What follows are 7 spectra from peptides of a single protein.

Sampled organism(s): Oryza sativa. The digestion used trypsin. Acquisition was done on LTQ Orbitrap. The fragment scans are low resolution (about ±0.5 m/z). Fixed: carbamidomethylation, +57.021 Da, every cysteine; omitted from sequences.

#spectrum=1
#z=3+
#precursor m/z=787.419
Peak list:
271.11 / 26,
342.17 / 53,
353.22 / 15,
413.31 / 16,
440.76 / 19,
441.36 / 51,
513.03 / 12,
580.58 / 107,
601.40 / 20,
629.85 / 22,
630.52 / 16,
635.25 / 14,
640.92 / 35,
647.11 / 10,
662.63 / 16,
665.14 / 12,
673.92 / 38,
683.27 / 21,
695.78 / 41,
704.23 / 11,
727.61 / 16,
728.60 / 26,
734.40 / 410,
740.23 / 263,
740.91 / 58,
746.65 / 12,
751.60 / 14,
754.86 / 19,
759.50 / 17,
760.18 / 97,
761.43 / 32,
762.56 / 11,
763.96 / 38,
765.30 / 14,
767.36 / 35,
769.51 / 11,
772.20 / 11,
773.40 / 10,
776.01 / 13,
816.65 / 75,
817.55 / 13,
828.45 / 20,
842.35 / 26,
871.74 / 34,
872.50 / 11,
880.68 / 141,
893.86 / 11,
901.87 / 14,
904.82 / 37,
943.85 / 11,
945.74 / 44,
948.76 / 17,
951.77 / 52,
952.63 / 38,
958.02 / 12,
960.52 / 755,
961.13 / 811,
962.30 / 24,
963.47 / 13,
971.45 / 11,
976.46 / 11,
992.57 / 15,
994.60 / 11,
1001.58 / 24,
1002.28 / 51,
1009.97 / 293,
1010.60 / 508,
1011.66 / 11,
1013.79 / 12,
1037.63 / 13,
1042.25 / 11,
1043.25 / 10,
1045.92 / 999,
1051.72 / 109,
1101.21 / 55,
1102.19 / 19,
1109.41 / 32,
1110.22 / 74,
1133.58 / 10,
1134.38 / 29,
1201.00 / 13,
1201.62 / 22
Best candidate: AAQAVCQIEMVGDRPYVVLLK - 99%
Identified fragments: 271.11 -> b3, 342.17 -> b4, 441.36 -> b5, 580.58 -> y10++, 734.40 -> y6, 740.23 -> y19+++, 760.18 -> y13++, 816.65 -> y14++, 842.35 -> b8, 880.68 -> y15++, 960.52 -> y16++, 1009.97 -> y17++, 1045.92 -> y18++, 1201.62 -> b11

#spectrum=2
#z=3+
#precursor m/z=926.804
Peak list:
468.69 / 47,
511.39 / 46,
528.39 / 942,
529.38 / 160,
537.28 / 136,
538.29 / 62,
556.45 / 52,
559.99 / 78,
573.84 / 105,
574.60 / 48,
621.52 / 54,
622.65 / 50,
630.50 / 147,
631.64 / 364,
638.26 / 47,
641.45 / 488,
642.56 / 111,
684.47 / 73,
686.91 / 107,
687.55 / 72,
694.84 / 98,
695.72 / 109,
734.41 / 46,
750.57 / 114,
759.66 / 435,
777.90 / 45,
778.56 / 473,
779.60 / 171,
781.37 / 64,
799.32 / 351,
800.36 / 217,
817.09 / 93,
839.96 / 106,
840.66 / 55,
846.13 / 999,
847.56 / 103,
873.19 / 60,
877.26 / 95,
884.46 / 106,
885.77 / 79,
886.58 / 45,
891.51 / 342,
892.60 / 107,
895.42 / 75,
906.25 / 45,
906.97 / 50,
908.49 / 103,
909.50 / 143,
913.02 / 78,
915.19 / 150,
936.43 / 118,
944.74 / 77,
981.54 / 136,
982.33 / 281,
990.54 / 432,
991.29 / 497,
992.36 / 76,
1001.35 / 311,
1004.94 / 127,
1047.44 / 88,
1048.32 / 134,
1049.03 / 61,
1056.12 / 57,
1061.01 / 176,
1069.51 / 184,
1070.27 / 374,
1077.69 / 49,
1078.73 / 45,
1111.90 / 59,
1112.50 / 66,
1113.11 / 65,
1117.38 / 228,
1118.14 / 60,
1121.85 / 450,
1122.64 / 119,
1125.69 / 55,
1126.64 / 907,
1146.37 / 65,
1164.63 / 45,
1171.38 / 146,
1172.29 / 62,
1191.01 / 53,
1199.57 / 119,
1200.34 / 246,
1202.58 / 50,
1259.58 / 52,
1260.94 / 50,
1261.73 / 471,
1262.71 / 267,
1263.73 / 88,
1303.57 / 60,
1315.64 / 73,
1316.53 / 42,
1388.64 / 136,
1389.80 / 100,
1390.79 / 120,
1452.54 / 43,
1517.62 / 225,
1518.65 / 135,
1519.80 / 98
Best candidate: AGDHGVFDHPLLEEPSSVLHLPQQR - 99%
Identified fragments: 528.39 -> y4, 529.38 -> y4 isotope, 537.28 -> b6, 538.29 -> b6 isotope, 573.84 -> b11++, 630.50 -> b12++, 631.64 -> y11++, 641.45 -> y5, 642.56 -> y5 isotope, 684.47 -> b7, 694.84 -> b13++, 695.72 -> y12++, 750.57 -> b14-H2O++, 759.66 -> b14++, 778.56 -> y6, 779.60 -> y6 isotope, 799.32 -> b8, 800.36 -> b8 isotope, 817.09 -> y14++, 846.13 -> y22+++, 884.46 -> y23+++, 891.51 -> y7, 892.60 -> y7 isotope, 936.43 -> b9, 944.74 -> b18++, 990.54 -> y8, 1001.35 -> b19++, 1048.32 -> y18++, 1069.51 -> b20++, 1077.69 -> y9, 1121.85 -> y19++, 1164.63 -> y10, 1171.38 -> y20++, 1199.57 -> y21++, 1259.58 -> b12, 1261.73 -> y11, 1262.71 -> y11 isotope, 1388.64 -> b13, 1389.80 -> b13 isotope, 1390.79 -> y12, 1517.62 -> b14, 1518.65 -> b14 isotope

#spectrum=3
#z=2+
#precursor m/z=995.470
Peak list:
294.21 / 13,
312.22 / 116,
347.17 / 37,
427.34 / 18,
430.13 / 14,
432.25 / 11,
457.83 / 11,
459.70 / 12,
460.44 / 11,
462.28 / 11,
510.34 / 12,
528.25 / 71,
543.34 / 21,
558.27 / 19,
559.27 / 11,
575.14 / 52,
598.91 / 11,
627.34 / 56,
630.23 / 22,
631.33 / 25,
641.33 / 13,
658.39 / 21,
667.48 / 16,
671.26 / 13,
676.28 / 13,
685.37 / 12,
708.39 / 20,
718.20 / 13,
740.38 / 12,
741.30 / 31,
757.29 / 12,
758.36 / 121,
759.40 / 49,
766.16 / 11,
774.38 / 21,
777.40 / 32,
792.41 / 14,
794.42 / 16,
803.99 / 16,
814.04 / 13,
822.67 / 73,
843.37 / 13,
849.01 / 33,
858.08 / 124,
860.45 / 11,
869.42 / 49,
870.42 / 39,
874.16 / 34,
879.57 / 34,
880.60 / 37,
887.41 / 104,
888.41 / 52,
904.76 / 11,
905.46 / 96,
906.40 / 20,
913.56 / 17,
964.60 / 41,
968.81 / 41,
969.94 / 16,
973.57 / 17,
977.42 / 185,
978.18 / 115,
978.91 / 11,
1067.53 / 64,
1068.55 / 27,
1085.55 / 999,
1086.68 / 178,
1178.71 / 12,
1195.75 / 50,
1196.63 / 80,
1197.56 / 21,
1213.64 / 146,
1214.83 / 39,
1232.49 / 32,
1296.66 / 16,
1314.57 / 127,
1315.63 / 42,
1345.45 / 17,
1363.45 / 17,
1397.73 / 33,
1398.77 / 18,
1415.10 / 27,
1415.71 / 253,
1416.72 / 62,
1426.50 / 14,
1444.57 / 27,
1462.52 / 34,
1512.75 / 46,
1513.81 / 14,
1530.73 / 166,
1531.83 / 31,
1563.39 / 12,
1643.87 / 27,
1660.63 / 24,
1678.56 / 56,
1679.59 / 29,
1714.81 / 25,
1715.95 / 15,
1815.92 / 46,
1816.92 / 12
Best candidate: FQALDTTQPTEMVTDHR - 99%
Identified fragments: 312.22 -> y2, 347.17 -> b3, 528.25 -> y4, 543.34 -> y9++, 627.34 -> y5, 658.39 -> b6-H2O, 741.30 -> y6-NH3, 758.36 -> y6, 777.40 -> b7, 849.01 -> y15-H2O++, 858.08 -> y15++, 869.42 -> y7-H2O, 887.41 -> y7, 905.46 -> b8, 906.40 -> b8 isotope, 1067.53 -> y9-H2O, 1085.55 -> y9, 1086.68 -> y9 isotope, 1196.63 -> y10-NH3, 1197.56 -> y10-NH3 isotope, 1213.64 -> y10, 1214.83 -> y10 isotope, 1232.49 -> b11, 1314.57 -> y11, 1315.63 -> y11 isotope, 1397.73 -> y12-H2O, 1398.77 -> y12-H2O isotope, 1415.71 -> y12, 1416.72 -> y12 isotope, 1512.75 -> y13-H2O, 1513.81 -> y13-H2O isotope, 1530.73 -> y13, 1531.83 -> y13 isotope, 1643.87 -> y14, 1714.81 -> y15, 1715.95 -> y15 isotope, 1815.92 -> b16, 1816.92 -> b16 isotope

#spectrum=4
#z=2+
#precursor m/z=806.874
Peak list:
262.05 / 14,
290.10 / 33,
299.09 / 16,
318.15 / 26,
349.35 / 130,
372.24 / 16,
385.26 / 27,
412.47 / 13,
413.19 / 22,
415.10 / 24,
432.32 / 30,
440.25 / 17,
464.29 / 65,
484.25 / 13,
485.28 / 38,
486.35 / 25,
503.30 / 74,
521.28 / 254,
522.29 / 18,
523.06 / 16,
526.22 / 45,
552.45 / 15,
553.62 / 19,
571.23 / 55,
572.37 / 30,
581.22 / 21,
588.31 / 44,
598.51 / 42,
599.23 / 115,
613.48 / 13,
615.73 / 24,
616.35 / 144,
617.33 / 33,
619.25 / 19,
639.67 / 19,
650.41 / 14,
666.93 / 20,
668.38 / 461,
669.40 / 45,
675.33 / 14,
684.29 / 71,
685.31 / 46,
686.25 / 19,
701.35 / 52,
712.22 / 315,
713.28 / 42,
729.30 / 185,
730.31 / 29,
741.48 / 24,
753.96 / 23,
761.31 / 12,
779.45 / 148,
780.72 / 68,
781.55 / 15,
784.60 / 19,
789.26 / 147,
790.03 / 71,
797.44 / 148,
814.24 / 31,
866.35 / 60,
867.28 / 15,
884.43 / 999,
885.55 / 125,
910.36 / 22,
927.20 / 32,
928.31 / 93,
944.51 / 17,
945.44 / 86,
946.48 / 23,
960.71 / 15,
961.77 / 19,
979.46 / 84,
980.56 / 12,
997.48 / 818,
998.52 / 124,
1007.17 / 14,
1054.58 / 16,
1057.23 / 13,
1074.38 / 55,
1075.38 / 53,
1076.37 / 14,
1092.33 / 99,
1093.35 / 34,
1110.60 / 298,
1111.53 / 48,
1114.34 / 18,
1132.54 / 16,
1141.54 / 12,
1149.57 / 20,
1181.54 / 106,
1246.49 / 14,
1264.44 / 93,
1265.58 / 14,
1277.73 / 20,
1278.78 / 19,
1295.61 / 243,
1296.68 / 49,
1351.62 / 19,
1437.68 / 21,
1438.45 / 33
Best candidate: WMNALLSEFGDSSR - 99%
Identified fragments: 290.10 -> a2, 318.15 -> b2, 349.35 -> y3, 415.10 -> b3-NH3, 432.32 -> b3, 464.29 -> y4, 485.28 -> b4-H2O, 521.28 -> y5, 522.29 -> y5 isotope, 588.31 -> a5, 599.23 -> b5-NH3, 616.35 -> b5, 617.33 -> b5 isotope, 668.38 -> y6, 669.40 -> y6 isotope, 701.35 -> a6, 729.30 -> b6, 730.31 -> b6 isotope, 779.45 -> y7-H2O, 797.44 -> y7, 866.35 -> y8-H2O, 867.28 -> y8-H2O isotope, 884.43 -> y8, 885.55 -> y8 isotope, 945.44 -> b8, 946.48 -> b8 isotope, 979.46 -> y9-H2O, 997.48 -> y9, 998.52 -> y9 isotope, 1110.60 -> y10, 1111.53 -> y10 isotope, 1149.57 -> b10, 1181.54 -> y11, 1295.61 -> y12, 1296.68 -> y12 isotope

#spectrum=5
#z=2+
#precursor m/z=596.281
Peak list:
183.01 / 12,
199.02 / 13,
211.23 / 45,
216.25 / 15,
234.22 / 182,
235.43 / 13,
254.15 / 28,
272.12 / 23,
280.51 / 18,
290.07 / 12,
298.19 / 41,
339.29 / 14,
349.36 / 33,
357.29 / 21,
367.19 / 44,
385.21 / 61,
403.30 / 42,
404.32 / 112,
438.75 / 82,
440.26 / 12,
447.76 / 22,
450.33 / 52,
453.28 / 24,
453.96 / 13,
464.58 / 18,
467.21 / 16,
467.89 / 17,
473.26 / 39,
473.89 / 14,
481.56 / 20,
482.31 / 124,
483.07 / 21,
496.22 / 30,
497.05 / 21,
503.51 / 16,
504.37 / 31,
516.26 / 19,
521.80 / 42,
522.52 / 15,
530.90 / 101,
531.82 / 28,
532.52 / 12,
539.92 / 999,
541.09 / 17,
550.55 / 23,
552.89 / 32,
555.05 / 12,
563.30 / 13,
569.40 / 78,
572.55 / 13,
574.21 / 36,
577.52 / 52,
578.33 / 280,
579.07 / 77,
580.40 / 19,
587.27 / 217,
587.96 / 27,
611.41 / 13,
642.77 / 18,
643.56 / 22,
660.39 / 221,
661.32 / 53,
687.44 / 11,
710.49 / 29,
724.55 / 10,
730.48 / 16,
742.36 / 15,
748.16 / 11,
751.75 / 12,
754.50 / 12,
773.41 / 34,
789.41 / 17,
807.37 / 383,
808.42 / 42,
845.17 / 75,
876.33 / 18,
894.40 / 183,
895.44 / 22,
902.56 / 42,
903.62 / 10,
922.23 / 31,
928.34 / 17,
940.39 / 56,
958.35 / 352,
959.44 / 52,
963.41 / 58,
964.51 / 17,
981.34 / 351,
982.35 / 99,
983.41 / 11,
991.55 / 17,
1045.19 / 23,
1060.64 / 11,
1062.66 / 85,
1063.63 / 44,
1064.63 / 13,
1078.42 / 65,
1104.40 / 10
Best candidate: LPSSPMETDSK - 99%
Identified fragments: 211.23 -> b2, 234.22 -> y2, 298.19 -> b3, 349.36 -> y3, 357.29 -> a4, 367.19 -> b4-H2O, 385.21 -> b4, 404.32 -> y7++, 438.75 -> y8-H2O++, 447.76 -> y8++, 450.33 -> y4, 482.31 -> b5, 530.90 -> y10-H2O++, 539.92 -> y10++, 587.27 -> precursor-H2O++, 710.49 -> y6, 807.37 -> y7, 808.42 -> y7 isotope, 894.40 -> y8, 895.44 -> y8 isotope, 940.39 -> b9-H2O, 958.35 -> b9, 959.44 -> b9 isotope, 963.41 -> y9-H2O, 964.51 -> y9-H2O isotope, 981.34 -> y9, 982.35 -> y9 isotope, 1078.42 -> y10

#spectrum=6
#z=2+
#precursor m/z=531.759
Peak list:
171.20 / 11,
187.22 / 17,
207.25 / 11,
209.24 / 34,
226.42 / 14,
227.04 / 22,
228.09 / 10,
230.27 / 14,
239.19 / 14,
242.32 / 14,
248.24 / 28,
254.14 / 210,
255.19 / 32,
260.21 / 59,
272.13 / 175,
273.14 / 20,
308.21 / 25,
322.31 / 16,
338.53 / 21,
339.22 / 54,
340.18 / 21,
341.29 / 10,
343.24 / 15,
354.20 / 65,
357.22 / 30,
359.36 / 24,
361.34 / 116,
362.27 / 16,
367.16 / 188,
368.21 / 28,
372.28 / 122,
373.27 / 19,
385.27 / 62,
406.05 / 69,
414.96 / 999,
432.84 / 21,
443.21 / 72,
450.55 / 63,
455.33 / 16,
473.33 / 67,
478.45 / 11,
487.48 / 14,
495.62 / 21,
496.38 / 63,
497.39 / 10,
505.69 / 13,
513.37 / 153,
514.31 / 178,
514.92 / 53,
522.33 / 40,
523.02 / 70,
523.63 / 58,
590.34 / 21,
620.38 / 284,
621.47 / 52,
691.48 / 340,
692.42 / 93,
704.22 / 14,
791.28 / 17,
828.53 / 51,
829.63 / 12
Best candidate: YAHAFNSPR - 99%
Identified fragments: 254.14 -> y2-H2O, 272.13 -> y2, 354.20 -> b3-H2O, 359.36 -> y3, 372.28 -> b3, 373.27 -> b3 isotope, 414.96 -> y7++, 443.21 -> b4, 473.33 -> y4, 590.34 -> b5, 620.38 -> y5, 621.47 -> y5 isotope, 691.48 -> y6, 692.42 -> y6 isotope, 828.53 -> y7, 829.63 -> y7 isotope

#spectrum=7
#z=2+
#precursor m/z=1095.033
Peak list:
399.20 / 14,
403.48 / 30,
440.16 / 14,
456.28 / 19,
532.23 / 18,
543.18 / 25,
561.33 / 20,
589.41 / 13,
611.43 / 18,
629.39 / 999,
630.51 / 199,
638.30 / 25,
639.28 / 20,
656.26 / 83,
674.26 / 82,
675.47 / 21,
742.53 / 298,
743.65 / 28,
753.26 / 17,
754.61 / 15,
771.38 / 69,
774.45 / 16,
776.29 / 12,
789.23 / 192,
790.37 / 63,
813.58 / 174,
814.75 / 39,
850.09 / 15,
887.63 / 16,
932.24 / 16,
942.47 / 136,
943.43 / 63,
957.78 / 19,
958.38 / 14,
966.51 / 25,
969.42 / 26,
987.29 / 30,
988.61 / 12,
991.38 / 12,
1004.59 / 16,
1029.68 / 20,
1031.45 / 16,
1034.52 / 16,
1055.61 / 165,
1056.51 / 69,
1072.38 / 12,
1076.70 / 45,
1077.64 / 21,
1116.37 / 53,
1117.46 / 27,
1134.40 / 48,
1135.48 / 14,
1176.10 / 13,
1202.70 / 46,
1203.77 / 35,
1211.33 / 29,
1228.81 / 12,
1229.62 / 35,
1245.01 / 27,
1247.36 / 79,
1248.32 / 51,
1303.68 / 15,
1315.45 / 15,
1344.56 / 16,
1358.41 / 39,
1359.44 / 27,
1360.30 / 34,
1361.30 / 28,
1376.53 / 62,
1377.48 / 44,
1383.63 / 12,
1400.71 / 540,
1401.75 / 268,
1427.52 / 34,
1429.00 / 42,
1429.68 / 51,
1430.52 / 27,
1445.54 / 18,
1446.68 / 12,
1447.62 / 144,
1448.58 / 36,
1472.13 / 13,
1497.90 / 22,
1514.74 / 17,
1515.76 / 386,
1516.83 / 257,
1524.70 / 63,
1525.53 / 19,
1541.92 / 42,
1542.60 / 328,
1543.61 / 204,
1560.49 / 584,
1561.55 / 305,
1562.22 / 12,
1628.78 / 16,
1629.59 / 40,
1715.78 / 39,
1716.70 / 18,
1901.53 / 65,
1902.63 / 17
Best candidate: AADTDSIDPTFLEALPEDLR - 99%
Identified fragments: 543.18 -> b6-H2O, 561.33 -> b6, 629.39 -> y5, 630.51 -> y5 isotope, 656.26 -> b7-H2O, 674.26 -> b7, 742.53 -> y6, 743.65 -> y6 isotope, 771.38 -> b8-H2O, 789.23 -> b8, 790.37 -> b8 isotope, 813.58 -> y7, 814.75 -> y7 isotope, 942.47 -> y8, 943.43 -> y8 isotope, 966.51 -> y17++, 969.42 -> b10-H2O, 987.29 -> b10, 1055.61 -> y9, 1056.51 -> y9 isotope, 1116.37 -> b11-H2O, 1117.46 -> b11-H2O isotope, 1134.40 -> b11, 1135.48 -> b11 isotope, 1202.70 -> y10, 1203.77 -> y10 isotope, 1229.62 -> b12-H2O, 1247.36 -> b12, 1248.32 -> b12 isotope, 1376.53 -> b13, 1377.48 -> b13 isotope, 1400.71 -> y12, 1401.75 -> y12 isotope, 1429.68 -> b14-H2O, 1430.52 -> b14-H2O isotope, 1447.62 -> b14, 1448.58 -> b14 isotope, 1497.90 -> y13-H2O, 1515.76 -> y13, 1516.83 -> y13 isotope, 1542.60 -> b15-H2O, 1543.61 -> b15-H2O isotope, 1560.49 -> b15, 1561.55 -> b15 isotope, 1715.78 -> y15, 1716.70 -> y15 isotope

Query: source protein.
HECT-type E3 ubiquitin transferase (OsJ_35924, B9GCX0).